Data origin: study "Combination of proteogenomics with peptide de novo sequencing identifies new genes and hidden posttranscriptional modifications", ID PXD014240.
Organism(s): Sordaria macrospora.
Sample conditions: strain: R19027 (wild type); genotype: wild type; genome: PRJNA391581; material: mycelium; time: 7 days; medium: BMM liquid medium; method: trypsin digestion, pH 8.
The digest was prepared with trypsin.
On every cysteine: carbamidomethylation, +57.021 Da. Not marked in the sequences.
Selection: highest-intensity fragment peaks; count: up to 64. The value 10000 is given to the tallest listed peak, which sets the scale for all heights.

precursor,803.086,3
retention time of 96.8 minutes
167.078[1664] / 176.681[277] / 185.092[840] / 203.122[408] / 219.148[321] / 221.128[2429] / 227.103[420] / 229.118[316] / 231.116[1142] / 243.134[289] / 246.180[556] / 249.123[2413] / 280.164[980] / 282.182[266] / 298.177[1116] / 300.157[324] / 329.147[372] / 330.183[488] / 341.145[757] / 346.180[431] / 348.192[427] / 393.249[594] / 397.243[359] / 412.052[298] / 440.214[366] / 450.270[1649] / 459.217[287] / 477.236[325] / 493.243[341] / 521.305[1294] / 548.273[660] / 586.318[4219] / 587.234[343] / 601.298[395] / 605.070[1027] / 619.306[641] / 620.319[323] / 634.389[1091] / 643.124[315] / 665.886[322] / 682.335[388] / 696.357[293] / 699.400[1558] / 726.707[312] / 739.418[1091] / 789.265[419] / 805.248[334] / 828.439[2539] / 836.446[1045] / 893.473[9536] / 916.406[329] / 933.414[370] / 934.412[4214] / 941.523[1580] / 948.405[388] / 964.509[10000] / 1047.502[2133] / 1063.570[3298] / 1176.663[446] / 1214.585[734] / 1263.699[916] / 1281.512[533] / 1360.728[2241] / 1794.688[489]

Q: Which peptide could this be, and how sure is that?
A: TFVEAAEGELPSLVAGSN[+0.9840]IAGFVK [0.95]

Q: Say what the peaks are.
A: 185.09 [int PS]; 221.13 [a2]; 229.12 [int VE]; 231.12 [b2-H2O]; 243.13 [int EL]; 246.18 [y2]; 249.12 [b2]; 280.16 [int LPS-H2O]; 298.18 [int LPS]; 300.16 [int VEA]; 329.15 [int AAEG]; 330.18 [b3-H2O]; 348.19 [b3]; 393.25 [y3]; 397.24 [int PSLV]; 450.27 [y4]; 459.22 [b4-H2O]; 477.24 [b4]; 521.31 [y5]; 548.27 [b5]; 601.30 [b6-H2O]; 619.31 [b6]; 634.39 [y6]; 836.45 [y8]; 893.47 [y9]; 916.41 [b9-H2O]; 934.41 [b9]; 964.51 [y10]; 1047.50 [b10]; 1063.57 [y11]; 1176.66 [y12]; 1263.70 [y13]; 1360.73 [y14]